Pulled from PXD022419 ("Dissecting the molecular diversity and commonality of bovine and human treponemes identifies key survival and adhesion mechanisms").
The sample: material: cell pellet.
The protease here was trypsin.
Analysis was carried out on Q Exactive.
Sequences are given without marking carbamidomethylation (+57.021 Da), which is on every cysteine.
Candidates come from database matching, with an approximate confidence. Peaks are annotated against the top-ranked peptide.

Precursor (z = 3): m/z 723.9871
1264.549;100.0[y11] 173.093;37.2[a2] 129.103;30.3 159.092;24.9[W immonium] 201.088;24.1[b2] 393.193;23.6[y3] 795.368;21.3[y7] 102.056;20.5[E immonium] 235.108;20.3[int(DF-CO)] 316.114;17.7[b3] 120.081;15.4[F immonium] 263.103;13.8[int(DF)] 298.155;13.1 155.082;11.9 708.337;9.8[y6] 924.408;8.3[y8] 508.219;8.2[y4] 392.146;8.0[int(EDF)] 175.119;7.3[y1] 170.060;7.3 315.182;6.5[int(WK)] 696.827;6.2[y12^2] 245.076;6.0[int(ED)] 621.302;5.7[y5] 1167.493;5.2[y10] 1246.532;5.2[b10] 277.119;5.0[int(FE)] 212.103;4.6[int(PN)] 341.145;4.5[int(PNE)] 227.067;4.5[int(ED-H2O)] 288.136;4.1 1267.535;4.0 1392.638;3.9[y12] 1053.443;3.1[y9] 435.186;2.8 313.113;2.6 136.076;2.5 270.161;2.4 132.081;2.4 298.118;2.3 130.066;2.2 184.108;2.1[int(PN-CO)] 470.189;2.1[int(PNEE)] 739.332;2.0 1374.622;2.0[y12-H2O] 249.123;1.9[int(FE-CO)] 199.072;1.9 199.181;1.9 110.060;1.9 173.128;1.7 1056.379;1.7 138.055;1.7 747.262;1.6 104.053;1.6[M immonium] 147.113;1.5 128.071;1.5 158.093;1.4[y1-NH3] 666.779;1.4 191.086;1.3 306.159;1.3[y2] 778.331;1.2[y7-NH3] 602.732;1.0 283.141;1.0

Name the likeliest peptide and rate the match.
AEDFEWKPNEESSLDSMR
How sure: almost certain
Other candidates: -

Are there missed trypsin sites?
No site was missed.

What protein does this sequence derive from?
ABC transporter substrate-binding protein (FUT82_11525, A0AAE6IWM9, Treponema phagedenis), residues 169 to 186; the same sequence is also encoded elsewhere (other genes: 1).

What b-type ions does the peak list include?
b2, b3 and b10.

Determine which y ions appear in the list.
y1, y2, y3, y4, y5, y6, y7, y8, y9, y10, y11 and y12.